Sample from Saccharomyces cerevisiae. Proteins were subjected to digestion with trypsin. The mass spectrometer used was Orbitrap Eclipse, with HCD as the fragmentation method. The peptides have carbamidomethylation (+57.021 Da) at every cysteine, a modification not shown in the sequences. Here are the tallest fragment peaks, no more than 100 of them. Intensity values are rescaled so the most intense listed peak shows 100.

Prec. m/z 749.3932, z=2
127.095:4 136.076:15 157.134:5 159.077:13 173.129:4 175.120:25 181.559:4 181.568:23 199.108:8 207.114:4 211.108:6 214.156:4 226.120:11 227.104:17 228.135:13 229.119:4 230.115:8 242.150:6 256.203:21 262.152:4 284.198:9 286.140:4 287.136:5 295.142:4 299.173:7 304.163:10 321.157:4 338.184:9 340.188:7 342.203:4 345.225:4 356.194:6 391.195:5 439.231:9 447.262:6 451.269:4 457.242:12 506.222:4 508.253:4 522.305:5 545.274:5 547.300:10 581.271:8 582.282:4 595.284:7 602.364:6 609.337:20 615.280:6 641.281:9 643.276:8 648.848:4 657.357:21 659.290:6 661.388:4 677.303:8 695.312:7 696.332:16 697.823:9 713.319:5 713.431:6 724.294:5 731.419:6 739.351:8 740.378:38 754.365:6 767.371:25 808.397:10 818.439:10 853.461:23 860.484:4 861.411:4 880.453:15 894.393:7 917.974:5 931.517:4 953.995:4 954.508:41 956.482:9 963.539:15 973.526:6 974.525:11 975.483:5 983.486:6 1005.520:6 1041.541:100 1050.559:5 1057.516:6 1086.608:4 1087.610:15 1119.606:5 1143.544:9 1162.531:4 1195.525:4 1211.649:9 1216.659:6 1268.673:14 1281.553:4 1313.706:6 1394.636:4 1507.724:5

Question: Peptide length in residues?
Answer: The peptide has 14 residues.

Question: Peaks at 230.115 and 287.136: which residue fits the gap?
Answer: Peak-to-peak difference 57.021; matches glycine (G), residue mass 57.021.

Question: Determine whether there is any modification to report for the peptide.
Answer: Yes. Modification list: acetylation on K5.

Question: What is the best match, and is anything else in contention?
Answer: TGAGK[Acetyl]STIMSALYR - secure

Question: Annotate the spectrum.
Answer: y9 at 1041.541; y8 at 954.508; y6 at 740.378; y1 at 175.120; y7 at 853.461; y5 at 609.337; imm Y at 136.076; y11 at 1268.673; b2 at 159.077; b5 at 457.242; y2 at 338.184; y10 at 1211.649; b5-H2O at 439.231; b3 at 230.115; int AGK[Acetyl] at 299.173; int GAGK[Acetyl] at 356.194; b4 at 287.136; y4 at 522.305; y2-NH3 at 321.157; y3 at 451.269

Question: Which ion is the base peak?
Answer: At m/z 1041.541 the ion is y9, which denotes the last 9 residues (STIMSALYR), charge 1+.

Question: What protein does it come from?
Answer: Oligomycin resistance ATP-dependent permease YOR1 (YOR1, P53049), residues 1249 to 1262.

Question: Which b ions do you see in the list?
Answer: b2, b3, b4 and b5.